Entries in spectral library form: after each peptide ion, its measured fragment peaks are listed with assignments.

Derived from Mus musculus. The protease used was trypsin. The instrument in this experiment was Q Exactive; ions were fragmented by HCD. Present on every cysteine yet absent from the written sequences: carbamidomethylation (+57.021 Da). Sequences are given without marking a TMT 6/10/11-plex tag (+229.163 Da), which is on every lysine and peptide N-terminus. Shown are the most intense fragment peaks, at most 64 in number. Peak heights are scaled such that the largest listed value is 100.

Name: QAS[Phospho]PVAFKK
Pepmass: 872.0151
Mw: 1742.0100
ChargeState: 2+
mz: [136.076, 155.127, 156.124, 173.150, 175.119, 175.156, 176.160, 186.153, 187.072, 188.160, 229.167, 230.171, 245.077, 247.197, 248.181, 313.244, 317.202, 330.234, 343.254, 345.198, 358.229, 376.276, 401.272, 429.267, 458.281, 498.288, 506.280, 516.300, 573.309, 574.385, 578.297, 644.410, 666.414, 672.377, 694.409, 699.360, 712.423, 733.532, 765.448, 772.492, 783.456, 822.523, 823.025, 831.528, 832.030, 840.465, 880.602, 951.641, 967.405, 990.641, 1096.441, 1147.761, 1216.781, 1225.489, 1234.792, 1287.819, 1305.824, 1472.901, 1486.916, 1487.922, 1489.928, 1490.925, 1505.938, 1507.940]
i: [3, 4, 3, 9, 3, 5, 8, 6, 3, 7, 4, 100, 3, 5, 6, 5, 3, 15, 3, 5, 31, 22, 8, 13, 3, 49, 3, 13, 14, 4, 19, 6, 4, 7, 5, 3, 4, 9, 3, 3, 3, 5, 39, 4, 23, 3, 7, 14, 5, 3, 3, 18, 3, 3, 3, 9, 3, 3, 8, 14, 10, 15, 3, 5]
annotation: [null, null, null, null, null, null, null, null, null, null, null, "whole tag", null, null, null, null, null, "a1", null, null, "b1", "y1", "a2", "b2", null, "b3-H3PO4", null, null, null, "y6^2+", null, "y8-H3PO4^2+", null, null, "b5-H3PO4", null, null, "y2", "b6-H3PO4", "int(PVAFK)", null, null, "precursor-H3PO4^2+", null, null, null, "y3", "y4", null, null, null, "y6", "y7-H3PO4", null, null, "y8-H3PO4", null, null, null, null, null, null, null, null]
Confidence: very high, 99%

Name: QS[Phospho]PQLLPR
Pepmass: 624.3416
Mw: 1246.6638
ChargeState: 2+
mz: [120.081, 136.076, 140.082, 158.093, 173.150, 175.119, 176.160, 185.056, 186.153, 188.160, 212.140, 217.119, 226.119, 229.168, 230.152, 230.171, 240.145, 247.197, 248.181, 248.658, 254.161, 255.145, 271.169, 272.172, 288.671, 297.184, 326.685, 330.234, 339.203, 358.229, 376.276, 385.257, 427.251, 445.262, 452.289, 455.283, 498.341, 524.304, 566.346, 575.352, 583.855, 584.357, 652.362, 670.373, 705.439, 723.452, 737.453, 750.343, 755.462, 765.447, 783.458, 792.475, 810.483, 850.536, 878.530, 896.540, 920.530, 974.544, 991.567, 992.567, 995.577, 1009.579, 1010.581, 1012.592]
i: [9, 10, 12, 9, 9, 39, 11, 5, 5, 10, 11, 21, 26, 7, 5, 100, 6, 10, 15, 9, 6, 42, 11, 41, 8, 12, 7, 22, 23, 27, 23, 13, 75, 18, 7, 6, 12, 24, 8, 51, 5, 96, 18, 27, 5, 58, 8, 7, 7, 14, 15, 10, 10, 5, 7, 11, 6, 5, 11, 24, 13, 10, 20, 17]
annotation: [null, null, null, "y1-NH3", null, "y1", null, null, null, null, null, null, null, null, null, "whole tag", null, null, null, null, "y2-H2O", "y2-NH3", null, "y2", null, null, null, "a1", "int(PQL)", "b1", null, "y3", "b2-H3PO4", null, "int(PQLL)", null, "y4", "b3-H3PO4", null, "precursor-H3PO4^2+", null, null, "b4-H3PO4", null, null, "y6", null, "b4", null, "b5-H3PO4", null, "y7-H3PO4", null, null, "b6-H3PO4", null, null, null, null, null, null, null, null, null]
Confidence: very high, 99%

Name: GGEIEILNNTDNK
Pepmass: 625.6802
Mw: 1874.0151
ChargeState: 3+
mz: [120.081, 136.076, 173.150, 175.119, 176.160, 186.154, 188.160, 193.640, 212.067, 230.171, 245.162, 248.181, 272.173, 293.671, 313.244, 315.192, 315.694, 344.250, 351.184, 351.686, 360.190, 360.691, 369.246, 376.276, 401.174, 401.708, 402.210, 415.706, 416.208, 445.262, 457.299, 473.257, 473.293, 475.744, 476.245, 490.320, 523.345, 540.766, 558.346, 586.341, 592.643, 605.347, 610.378, 611.381, 619.297, 667.399, 668.401, 684.333, 685.339, 686.334, 687.389, 702.365, 703.359, 706.395, 714.382, 715.383, 782.464, 797.446, 800.471, 803.411, 814.377, 815.380, 820.440, 828.467]
i: [45, 3, 4, 7, 5, 4, 5, 15, 3, 79, 4, 13, 6, 9, 5, 6, 8, 5, 23, 27, 8, 9, 7, 48, 5, 4, 7, 4, 8, 9, 4, 43, 8, 5, 6, 36, 11, 3, 7, 30, 4, 17, 5, 5, 4, 11, 13, 3, 5, 5, 19, 5, 5, 7, 6, 100, 4, 4, 8, 4, 3, 4, 4, 22]
annotation: [null, null, null, null, null, null, null, null, null, "whole tag", null, null, null, null, null, null, null, null, null, null, null, null, null, "y1", null, null, "y5-NH3^2+", null, null, "a3", null, "b3", "y2-NH3", null, null, "y2", null, null, "a4", "b4", null, "y3", null, null, null, null, null, null, null, null, "a5", null, null, "y4", null, "b5", null, null, "a6", "y5-NH3", null, null, "y5", "b6"]
Confidence: very high, 99%

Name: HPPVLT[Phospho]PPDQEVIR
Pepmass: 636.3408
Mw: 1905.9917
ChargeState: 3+
mz: [120.081, 133.086, 136.076, 153.103, 167.082, 169.134, 173.150, 175.119, 175.156, 176.160, 181.098, 183.150, 186.154, 188.160, 197.129, 209.092, 229.167, 230.171, 232.645, 248.181, 266.187, 267.174, 288.204, 294.182, 315.260, 316.708, 330.705, 339.235, 341.147, 343.255, 366.227, 367.230, 376.277, 380.167, 386.261, 387.274, 393.251, 428.731, 428.766, 464.284, 470.191, 471.824, 472.296, 477.256, 490.304, 516.317, 541.367, 565.368, 585.382, 603.393, 609.397, 634.404, 644.374, 660.404, 663.390, 759.401, 769.485, 826.024, 856.454, 856.532, 866.532, 953.505, 1036.545, 1149.624]
i: [10, 9, 5, 3, 3, 8, 9, 13, 4, 10, 7, 4, 4, 6, 4, 3, 5, 100, 7, 10, 7, 16, 4, 5, 6, 12, 9, 11, 3, 8, 3, 55, 21, 3, 5, 4, 3, 3, 7, 7, 5, 5, 11, 3, 6, 4, 8, 5, 3, 4, 6, 6, 17, 5, 3, 5, 3, 3, 20, 2, 7, 10, 5, 3]
annotation: [null, null, null, null, null, null, null, "y1", null, null, null, null, null, null, null, null, null, "whole tag", "b2^2+", null, null, null, "y2", "int(PPV)", null, null, "b4^2+", "a1", "int(PDQ)", null, null, "b1", null, null, null, "y3", null, "y7^2+", "b6-H3PO4^2+", "b2", "int(PDQE)", null, null, "y8^2+", null, "y4", null, null, null, null, null, null, "y5", "b4", null, "y6", null, null, "y7", "b6-H3PO4", null, "y8", "y9-H3PO4", "y10-H3PO4"]
Confidence: very high, 99%